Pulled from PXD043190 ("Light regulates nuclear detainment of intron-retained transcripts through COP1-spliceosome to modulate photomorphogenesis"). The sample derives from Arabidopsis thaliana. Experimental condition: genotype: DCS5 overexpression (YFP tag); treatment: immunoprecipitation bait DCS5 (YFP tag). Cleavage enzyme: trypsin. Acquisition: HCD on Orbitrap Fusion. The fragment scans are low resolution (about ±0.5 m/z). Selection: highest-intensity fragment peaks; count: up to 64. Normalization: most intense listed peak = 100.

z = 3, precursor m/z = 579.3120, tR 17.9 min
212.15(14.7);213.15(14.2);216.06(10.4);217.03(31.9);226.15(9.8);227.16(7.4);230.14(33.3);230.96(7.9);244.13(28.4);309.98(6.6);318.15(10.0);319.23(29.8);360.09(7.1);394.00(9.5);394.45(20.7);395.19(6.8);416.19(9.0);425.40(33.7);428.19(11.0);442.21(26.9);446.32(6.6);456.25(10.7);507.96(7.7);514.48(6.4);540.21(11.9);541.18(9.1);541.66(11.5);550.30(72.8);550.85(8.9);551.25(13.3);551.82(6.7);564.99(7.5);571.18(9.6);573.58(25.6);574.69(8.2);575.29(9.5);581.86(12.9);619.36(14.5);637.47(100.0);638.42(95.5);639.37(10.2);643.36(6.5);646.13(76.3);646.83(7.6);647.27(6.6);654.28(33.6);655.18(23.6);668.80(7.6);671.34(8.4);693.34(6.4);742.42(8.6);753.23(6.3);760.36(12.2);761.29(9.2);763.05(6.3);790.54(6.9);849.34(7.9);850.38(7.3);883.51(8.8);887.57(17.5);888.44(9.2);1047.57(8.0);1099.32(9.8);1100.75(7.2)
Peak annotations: 244.13 (y(2) +PK) | 540.21 (y(5) +PAK) | 637.47 (y(6) +P) | 319.23 (y(6) 2+) | 849.34 (y(8) +PD) | 425.40 (y(8) 2+) | 646.13 (y(12) 2+) | 760.36 (y(14) 2+ +TK) | 217.03 (b(2) +SE) | 318.15 (b(3) +T) | 446.32 (b(4) +K) | 887.57 (b(8)) | 1099.32 (b(10) +PD) | 550.30 (b(10) 2+) | 226.15 (y(2)-H2O) | 619.36 (y(6)-H2O) | 1047.57 (y(10)-NH3) | 428.19 (b(4)-H2O) | 654.28 (b(6)-H2O) | 573.58 (p-H2O 3+) | 888.44 (b(8) isotope)
Rank 1: SETKPESKPDPPAKPK
Match probability: 0.99
Next best: none
PTMs: none; Calculated monoisotopic mass: 1734.9152 Da; Intensity explained: 51%; Bond coverage: 7 of 15; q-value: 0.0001; Residues whose order the peaks leave open: S1-E2, P5-K8, P9-D10, P12-K14, P15-K16